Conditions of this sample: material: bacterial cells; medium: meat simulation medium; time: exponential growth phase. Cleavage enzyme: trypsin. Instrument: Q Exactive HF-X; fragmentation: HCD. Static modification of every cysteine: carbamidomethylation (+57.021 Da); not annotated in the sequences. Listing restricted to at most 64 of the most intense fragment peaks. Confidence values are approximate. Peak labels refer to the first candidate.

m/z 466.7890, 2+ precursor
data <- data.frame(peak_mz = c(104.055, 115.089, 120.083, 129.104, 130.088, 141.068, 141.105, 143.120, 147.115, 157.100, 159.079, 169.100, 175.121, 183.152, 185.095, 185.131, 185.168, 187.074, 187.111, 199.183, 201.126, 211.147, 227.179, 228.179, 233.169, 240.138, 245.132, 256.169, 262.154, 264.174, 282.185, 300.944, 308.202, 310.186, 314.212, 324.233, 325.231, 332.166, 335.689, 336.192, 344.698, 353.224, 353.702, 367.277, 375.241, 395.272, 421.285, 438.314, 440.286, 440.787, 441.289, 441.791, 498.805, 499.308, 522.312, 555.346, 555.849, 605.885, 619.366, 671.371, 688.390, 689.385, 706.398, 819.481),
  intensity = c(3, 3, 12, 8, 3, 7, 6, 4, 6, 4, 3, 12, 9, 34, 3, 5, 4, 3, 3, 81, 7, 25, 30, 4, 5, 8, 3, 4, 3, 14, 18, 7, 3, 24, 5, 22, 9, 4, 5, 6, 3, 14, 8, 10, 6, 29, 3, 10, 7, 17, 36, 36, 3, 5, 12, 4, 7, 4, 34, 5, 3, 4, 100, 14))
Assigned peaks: 706.398: y6, 199.183: a2, 619.366: y5, 227.179: b2, 310.186: y5++, 819.481: y7, 522.312: y4, 120.083: immonium F, 175.121: y1, 353.702: y6++, 201.126: int IS, 375.241: y3, 314.212: b3, 157.100: int SP-CO, 332.166: int SPF, 688.390: y6-H2O, 185.095: int SP, 262.154: y2, 245.132: int PF, 344.698: y6-H2O++
Candidate: IISPFISR (confidence 99%)
Modified residues: none; Calculated mass: 931.5491 Da; Precursor error: +15.4 ppm; Intensity explained: 46%; Cleavages seen: 7 of 7; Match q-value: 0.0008; Protein: Anion ABC transporter (Permease)-Major facilitator superfamily MFS_1 transporter (BTBSAS_10108, A0A1D2KVI3); Taxon: Brochothrix thermosphacta; Termini: one end was not made by the enzyme